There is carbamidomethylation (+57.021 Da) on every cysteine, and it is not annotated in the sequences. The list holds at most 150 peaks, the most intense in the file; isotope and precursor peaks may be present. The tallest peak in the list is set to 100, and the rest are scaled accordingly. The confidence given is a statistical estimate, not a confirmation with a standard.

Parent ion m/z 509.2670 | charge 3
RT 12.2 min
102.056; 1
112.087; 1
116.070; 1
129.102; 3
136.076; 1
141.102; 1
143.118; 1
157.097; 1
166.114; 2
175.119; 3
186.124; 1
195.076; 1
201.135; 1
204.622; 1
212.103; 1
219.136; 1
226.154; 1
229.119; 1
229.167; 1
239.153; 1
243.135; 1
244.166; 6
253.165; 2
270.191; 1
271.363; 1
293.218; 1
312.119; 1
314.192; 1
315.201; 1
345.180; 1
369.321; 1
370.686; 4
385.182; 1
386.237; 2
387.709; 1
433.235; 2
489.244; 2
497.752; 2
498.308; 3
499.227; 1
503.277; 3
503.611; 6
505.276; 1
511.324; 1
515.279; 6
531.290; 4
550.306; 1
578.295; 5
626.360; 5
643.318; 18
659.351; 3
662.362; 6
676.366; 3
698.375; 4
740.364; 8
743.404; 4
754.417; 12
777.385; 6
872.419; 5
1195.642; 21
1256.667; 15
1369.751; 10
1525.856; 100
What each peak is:
y2 +PK	244.166
y3 +A	315.201
y4 +A	386.237
y5 +E	515.279
y7 +VE	743.404
y8 +E	872.419
y10^2+ +KV	550.306
b2 +NP	212.103
y1-18	129.102
y2-18	226.154
b2-17	195.076
b10-17^2+	497.752
E immonium	102.056
Leading candidate: NPSAGKVEVEEAAPK, probability 0.90
Molecular formula: C65H108N18O24; Bond coverage: 8 of 14; Protein: Uncharacterized protein (CHLRE_10g430000v5, A0A2K3D9T6); Precursor neutral mass: 1524.779 Da

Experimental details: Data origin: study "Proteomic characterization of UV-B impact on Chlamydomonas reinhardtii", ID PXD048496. In terms of species, the sample is from Chlamydomonas reinhardtii. Sample conditions: material: cells, membrane-enriched pellet; treatment: UV-B; time: 16 h; medium: High Salt Medium. The proteins were cleaved with trypsin. Data were collected on Q Exactive HF.